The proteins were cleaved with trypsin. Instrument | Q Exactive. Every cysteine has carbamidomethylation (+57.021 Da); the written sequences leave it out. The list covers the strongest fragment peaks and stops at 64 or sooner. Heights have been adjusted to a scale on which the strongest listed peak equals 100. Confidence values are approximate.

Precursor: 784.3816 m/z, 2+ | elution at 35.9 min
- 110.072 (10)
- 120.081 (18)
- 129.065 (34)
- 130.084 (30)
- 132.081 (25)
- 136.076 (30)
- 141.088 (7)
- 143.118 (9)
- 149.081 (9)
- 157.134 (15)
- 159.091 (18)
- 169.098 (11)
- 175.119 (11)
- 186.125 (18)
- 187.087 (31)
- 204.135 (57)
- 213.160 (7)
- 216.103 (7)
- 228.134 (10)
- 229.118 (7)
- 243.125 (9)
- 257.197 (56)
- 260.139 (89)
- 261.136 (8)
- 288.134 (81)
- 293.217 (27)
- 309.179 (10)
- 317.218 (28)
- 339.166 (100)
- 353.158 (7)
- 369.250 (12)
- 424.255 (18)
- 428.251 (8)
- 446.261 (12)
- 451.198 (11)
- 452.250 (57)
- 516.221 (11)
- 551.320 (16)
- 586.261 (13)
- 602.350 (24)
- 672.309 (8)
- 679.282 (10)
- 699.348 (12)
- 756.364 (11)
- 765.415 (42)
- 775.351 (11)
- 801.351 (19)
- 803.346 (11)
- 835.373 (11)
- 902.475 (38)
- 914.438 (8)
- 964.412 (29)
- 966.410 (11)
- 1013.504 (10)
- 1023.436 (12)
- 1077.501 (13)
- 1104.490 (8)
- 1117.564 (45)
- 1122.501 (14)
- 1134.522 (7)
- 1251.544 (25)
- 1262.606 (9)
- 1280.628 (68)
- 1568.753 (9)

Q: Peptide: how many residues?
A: It contains 13 residues.

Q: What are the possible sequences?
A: TWYSQHYGVEIGK
Estimated confidence: high, 99%
Other contenders: none in contention

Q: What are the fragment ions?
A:
110.072 → imm H
130.084 → y1-NH3
136.076 → imm Y
159.091 → imm W
186.125 → y2-H2O
204.135 → y2
229.118 → internal VE
260.139 → a2
288.134 → b2
317.218 → y3
353.158 → internal SQH
428.251 → y4-H2O
446.261 → y4
451.198 → b3
516.221 → internal YSQH
602.350 → y6
765.415 → y7
775.351 → a6
803.346 → b6
902.475 → y8
966.410 → b7
1013.504 → y9-NH3
1023.436 → b8
1104.490 → b9-H2O
1117.564 → y10
1122.501 → b9
1251.544 → b10
1262.606 → y11-H2O
1280.628 → y11

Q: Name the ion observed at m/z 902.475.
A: At m/z 902.475 the ion is y8, which denotes the last 8 residues (HYGVEIGK), charge 1+.

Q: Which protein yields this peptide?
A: 40S ribosomal protein S8 (LOC112289217, A0A7I4AKX7, Physcomitrium patens), residues 112 to 124; number of other genes with the same peptide: 4.

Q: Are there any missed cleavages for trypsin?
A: No site was missed.

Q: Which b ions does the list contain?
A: b2, b3, b6, b7, b8, b9 and b10.